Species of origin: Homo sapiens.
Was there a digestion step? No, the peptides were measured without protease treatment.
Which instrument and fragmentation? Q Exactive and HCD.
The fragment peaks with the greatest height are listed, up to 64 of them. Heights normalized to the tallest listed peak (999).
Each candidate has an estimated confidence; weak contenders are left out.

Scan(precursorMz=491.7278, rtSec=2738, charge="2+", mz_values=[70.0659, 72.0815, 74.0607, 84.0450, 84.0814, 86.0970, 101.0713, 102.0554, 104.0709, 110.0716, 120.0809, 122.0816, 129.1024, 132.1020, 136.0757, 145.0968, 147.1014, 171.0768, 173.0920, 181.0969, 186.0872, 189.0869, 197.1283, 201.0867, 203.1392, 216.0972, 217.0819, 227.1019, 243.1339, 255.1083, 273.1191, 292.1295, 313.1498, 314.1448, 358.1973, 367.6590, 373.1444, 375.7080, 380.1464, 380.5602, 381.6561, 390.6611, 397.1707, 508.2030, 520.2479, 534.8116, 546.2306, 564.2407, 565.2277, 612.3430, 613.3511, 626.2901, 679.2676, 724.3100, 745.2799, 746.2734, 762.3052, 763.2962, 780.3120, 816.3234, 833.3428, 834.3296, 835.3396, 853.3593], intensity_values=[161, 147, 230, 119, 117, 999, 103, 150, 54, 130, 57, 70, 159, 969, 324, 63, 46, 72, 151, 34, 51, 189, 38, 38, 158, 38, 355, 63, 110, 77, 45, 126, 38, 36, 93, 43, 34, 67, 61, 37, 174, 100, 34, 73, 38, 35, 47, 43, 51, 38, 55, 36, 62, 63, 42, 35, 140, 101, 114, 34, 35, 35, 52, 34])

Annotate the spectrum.
y1: 132.1020
y2: 203.1392
b2: 217.0819
b3: 380.1464
b4: 508.2030
b5: 565.2277
b6: 679.2676
b7: 780.3120
b7-18: 762.3052
b7-17: 763.2962
b8-18: 833.3428
b8-17: 834.3296
a1: 74.0607
a2: 189.0869
internal-TA-28: 145.0968
internal-TA: 173.0920
internal-QG: 186.0872
internal-NT: 216.0972
internal-GNT-18: 255.1083
internal-GNT: 273.1191
internal-YQ: 292.1295
Q-17 immonium: 84.0450
L/I immonium: 86.0970
Q immonium: 101.0713
Y immonium: 136.0757

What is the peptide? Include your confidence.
{"TDYQGNTAL": "99%"}

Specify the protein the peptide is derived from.
Ankyrin repeat domain-containing protein 46 (ANKRD46, Q86W74), residues 74 to 82.

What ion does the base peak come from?
The ion L/I immonium gives the peak at m/z 86.0970; it corresponds to the immonium ion of leucine or isoleucine.